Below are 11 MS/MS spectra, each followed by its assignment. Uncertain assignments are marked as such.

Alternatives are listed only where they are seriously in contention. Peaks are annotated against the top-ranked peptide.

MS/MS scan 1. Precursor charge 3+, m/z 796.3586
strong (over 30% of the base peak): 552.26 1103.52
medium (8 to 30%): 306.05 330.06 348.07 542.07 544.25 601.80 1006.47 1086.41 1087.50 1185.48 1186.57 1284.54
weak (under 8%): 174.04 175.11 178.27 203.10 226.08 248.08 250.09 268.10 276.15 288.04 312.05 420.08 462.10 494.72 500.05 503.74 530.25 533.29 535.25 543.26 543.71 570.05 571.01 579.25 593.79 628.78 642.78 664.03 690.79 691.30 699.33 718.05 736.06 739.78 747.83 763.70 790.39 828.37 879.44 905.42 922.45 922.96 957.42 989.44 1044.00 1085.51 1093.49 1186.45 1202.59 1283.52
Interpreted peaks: no ion series assigned
Proposed sequence: unassigned

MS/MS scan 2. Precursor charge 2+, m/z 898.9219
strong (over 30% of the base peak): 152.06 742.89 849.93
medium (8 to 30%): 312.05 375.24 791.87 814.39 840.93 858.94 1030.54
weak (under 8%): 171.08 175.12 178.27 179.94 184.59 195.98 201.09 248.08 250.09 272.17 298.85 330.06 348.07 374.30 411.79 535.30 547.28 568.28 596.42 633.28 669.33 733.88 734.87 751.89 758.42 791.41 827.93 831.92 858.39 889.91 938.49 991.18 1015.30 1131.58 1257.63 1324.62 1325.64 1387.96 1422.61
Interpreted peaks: no ion series assigned
Proposed sequence: no reliable match

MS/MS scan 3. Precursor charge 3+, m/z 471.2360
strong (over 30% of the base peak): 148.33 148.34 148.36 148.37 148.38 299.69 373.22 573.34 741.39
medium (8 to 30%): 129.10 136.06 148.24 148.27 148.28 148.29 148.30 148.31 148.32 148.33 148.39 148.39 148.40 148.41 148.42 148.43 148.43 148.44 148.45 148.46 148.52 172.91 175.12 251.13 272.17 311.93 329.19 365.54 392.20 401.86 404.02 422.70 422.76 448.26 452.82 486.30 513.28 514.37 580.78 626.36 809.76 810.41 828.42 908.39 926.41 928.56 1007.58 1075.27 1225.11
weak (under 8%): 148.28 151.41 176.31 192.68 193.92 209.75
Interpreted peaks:
y1+ 175.12
y2+ 272.17
y3+ 373.22
y4+ 486.30
b5-H3PO4+ 513.28
y5+ 573.34
b6-H3PO4+ 626.36
b7-H3PO4+ 741.39
b8-H3PO4+ 828.42
b8-H2O+ 908.39
b8+ 926.41
Proposed sequence: SSRLS[+79.9663]LDSITPR
Conf.: tentative, 55%
Next best: S[+79.9663]SRLSLDSITPR, doubtful, 20%; SS[+79.9663]RLSLDSITPR, doubtful, 20%

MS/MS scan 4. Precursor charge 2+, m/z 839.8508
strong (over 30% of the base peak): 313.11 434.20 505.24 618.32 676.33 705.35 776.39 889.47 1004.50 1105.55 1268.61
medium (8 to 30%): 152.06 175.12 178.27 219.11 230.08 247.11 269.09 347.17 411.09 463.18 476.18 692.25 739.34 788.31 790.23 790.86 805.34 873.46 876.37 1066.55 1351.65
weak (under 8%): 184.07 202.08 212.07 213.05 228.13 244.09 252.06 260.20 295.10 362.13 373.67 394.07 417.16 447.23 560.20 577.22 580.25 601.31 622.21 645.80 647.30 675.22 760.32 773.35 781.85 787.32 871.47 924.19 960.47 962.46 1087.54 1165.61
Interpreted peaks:
a2+ 202.08
b2-H2O+ 212.07
b2-NH3+ 213.05
b2+ 230.08
b3-H3PO4+ 313.11
y3+ 347.17
b3-NH3+ 394.07
b3+ 411.09
y4+ 434.20
b4-H3PO4+ 476.18
y5+ 505.24
b5-H3PO4+ 577.22
y6+ 618.32
y13-H3PO4++ 676.33
b6-H3PO4+ 692.25
y7+ 705.35
y8+ 776.39
b6+ 790.23
precursor-H3PO4++ 790.86
b7-H3PO4+ 805.34
y9-H2O+ 871.47
b8-H3PO4+ 876.37
y9+ 889.47
y10+ 1004.50
y11-H2O+ 1087.54
y11+ 1105.55
y12+ 1268.61
y13-H3PO4+ 1351.65
Proposed sequence: NDT[+79.9663]YTDLASIASGRD
Conf.: confident, 99%

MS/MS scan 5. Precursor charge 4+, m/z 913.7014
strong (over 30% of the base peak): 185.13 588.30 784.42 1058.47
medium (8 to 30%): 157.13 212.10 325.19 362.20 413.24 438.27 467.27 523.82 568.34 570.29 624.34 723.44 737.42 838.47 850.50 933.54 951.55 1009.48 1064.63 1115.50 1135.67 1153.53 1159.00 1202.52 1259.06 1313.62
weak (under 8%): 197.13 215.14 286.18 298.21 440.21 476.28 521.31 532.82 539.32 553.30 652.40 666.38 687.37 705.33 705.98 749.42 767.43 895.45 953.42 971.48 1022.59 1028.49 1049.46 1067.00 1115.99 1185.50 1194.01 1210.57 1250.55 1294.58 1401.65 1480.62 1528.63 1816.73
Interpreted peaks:
a2+ 157.13
b2+ 185.13
internal PV 197.13
internal PN 212.10
internal IT 215.14
internal TLA 286.18
b3+ 298.21
internal PNL 325.19
y4+ 362.20
b4+ 413.24
internal PNLI 438.27
internal LDPN 440.21
internal PNLIT 539.32
y6-H2O+ 570.29
y6+ 588.30
b6+ 624.34
internal PNLITL 652.40
y7+ 687.37
y20+++ 705.98
b7+ 737.42
y8+ 784.42
b8+ 850.50
y9-H2O+ 895.45
b9-H2O+ 933.54
b9+ 951.55
y20-H3PO4++ 1009.48
y10+ 1028.49
y20-H2O++ 1049.46
y20++ 1058.47
b10+ 1064.63
b11+ 1135.67
y23-H3PO4++ 1153.53
y22++ 1159.00
y23-NH3++ 1194.01
y23++ 1202.52
y24-NH3++ 1250.55
y24++ 1259.06
y25++ 1294.58
y13+ 1313.62
y27++ 1401.65
y14+ 1480.62
Proposed sequence: LALDPNLITLALSSNPNSSLHS[+79.9663]PTSDEPVPESAGK
Conf.: leaning, 80%
Next best: LALDPNLITLALSSNPNSS[+79.9663]LHSPTSDEPVPESAGK, doubtful, 10%; LALDPNLITLALSSNPNS[+79.9663]SLHSPTSDEPVPESAGK, doubtful, 5%

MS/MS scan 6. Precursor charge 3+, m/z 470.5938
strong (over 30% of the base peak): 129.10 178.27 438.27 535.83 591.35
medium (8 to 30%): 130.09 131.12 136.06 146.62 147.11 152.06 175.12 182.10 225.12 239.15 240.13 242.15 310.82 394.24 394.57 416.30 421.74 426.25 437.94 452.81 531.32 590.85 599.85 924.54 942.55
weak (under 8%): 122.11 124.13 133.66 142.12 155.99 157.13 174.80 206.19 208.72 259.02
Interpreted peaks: no ion series assigned
Proposed sequence: no reliable match

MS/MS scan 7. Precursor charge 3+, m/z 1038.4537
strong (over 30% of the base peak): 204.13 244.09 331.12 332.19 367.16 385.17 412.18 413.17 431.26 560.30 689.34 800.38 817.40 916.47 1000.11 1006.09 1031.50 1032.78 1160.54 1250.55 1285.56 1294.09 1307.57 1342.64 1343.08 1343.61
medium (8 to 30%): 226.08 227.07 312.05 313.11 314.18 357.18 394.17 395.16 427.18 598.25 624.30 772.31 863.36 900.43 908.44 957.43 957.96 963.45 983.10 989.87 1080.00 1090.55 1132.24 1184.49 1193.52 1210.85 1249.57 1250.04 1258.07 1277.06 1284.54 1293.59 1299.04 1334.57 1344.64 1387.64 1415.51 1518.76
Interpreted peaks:
y2+ 204.13
b2-H2O+ 226.08
b2-NH3+ 227.07
b2+ 244.09
b3-H2O+ 313.11
y3-H2O+ 314.18
b3+ 331.12
y3+ 332.19
internal VQE 357.18
b4-H2O+ 412.18
b4-NH3+ 413.17
y4+ 431.26
y5+ 560.30
b6-NH3+ 598.25
y6+ 689.34
y7-NH3+ 800.38
y7+ 817.40
y8+ 916.47
y25+++ 957.43
y9+ 1031.50
precursor-NH3+++ 1032.78
y10+ 1160.54
y21++ 1250.04
y21++ isotope 1250.55
y22-H3PO4++ 1258.07
b12-H2O+ 1284.54
y23-H3PO4++ 1293.59
y12-H3PO4+ 1342.64
Proposed sequence: QDSVANNEEDVTENKS[+79.9663]IEDVQEEVQGK
Conf.: fairly confident, 95%

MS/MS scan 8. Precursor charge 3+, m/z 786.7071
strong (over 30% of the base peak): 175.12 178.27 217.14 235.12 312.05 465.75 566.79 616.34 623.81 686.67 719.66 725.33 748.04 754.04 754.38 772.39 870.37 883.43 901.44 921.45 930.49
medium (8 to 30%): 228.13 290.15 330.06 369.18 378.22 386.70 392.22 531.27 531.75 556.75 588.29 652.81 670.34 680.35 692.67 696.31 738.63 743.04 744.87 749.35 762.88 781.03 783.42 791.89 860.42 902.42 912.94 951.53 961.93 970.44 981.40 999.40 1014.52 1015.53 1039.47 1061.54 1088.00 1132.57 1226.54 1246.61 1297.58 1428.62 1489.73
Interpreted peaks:
y1+ 175.12
internal NI 228.13
internal PH 235.12
y2+ 290.15
y7-H3PO4++ 386.70
b7++ 392.22
b8++ 465.75
b9++ 531.27
y9++ 556.75
b10++ 566.79
y5+ 616.34
b11++ 623.81
b6+ 670.34
b12++ 680.35
y18+++ 725.33
b13++ 744.87
precursor-H3PO4+++ 754.04
precursor-H3PO4+++ isotope 754.38
y7-H3PO4+ 772.39
precursor-NH3+++ 781.03
b7+ 783.42
y7+ 870.37
y8-H3PO4+ 901.44
y16-H3PO4++ 921.45
b8+ 930.49
b17-H2O++ 961.93
y16++ 970.44
y8-H2O+ 981.40
y9-H3PO4+ 1014.52
y9-H3PO4+ isotope 1015.53
b9+ 1061.54
b10+ 1132.57
y10+ 1226.54
b11+ 1246.61
y11+ 1297.58
y12+ 1428.62
Proposed sequence: LAPHHNIFMANLESS[+79.9663]PTKDR
Conf.: fairly confident, 95%

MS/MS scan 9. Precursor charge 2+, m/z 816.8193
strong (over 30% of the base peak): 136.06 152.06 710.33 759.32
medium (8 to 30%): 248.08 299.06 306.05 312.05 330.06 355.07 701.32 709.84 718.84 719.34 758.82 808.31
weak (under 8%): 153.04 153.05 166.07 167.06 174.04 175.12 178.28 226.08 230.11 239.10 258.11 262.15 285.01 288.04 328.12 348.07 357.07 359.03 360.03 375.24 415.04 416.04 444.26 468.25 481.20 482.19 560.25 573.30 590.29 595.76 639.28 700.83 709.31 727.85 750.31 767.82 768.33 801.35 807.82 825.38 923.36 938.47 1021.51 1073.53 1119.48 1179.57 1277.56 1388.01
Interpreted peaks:
y1+ 175.12
a2+ 230.11
b2+ 258.11
y2+ 262.15
b3-NH3+ 328.12
y3+ 375.24
y4-H3PO4+ 444.26
y9-H3PO4++ 560.25
y5-H3PO4+ 573.30
y10-H3PO4++ 595.76
y11-H3PO4++ 639.28
precursor-H3PO4++ 767.82
precursor-H3PO4++ isotope 768.33
precursor-H2O++ 807.82
y7-H3PO4+ 825.38
y7+ 923.36
y8-H3PO4+ 938.47
y9-H3PO4+ 1119.48
y11-H3PO4+ 1277.56
Proposed sequence: QESAT[+79.9663]LDHES[+79.9663]ISR
Conf.: confident, 98%

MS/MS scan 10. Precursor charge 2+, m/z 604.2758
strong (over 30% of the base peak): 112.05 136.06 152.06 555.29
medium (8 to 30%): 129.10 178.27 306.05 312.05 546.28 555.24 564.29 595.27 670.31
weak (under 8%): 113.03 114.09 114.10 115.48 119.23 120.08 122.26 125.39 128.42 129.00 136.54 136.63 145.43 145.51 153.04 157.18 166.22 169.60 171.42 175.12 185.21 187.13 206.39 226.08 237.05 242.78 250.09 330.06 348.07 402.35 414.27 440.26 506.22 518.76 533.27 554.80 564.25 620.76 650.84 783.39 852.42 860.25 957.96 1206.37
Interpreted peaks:
y1+ 175.12
b4-H3PO4+ 440.26
precursor-H3PO4++ 555.29
b5+ 595.27
y6+ 670.31
y7+ 783.39
y8-H3PO4+ 852.42
Proposed sequence: TRS[+79.9663]LGSYSTR
Conf.: leaning, 75%
Next best: T[+79.9663]RSLGSYSTR, doubtful, 25%

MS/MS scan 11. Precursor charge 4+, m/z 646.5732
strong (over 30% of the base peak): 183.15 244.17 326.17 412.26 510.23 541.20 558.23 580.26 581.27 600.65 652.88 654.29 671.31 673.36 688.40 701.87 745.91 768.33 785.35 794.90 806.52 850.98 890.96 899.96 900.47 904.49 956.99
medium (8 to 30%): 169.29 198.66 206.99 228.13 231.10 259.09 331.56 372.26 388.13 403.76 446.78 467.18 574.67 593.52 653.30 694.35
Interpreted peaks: no ion series assigned
Proposed sequence: no peptide assigned

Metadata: The study's record names Saccharomyces cerevisiae and Homo sapiens. The instrument in this experiment was Orbitrap Fusion Lumos.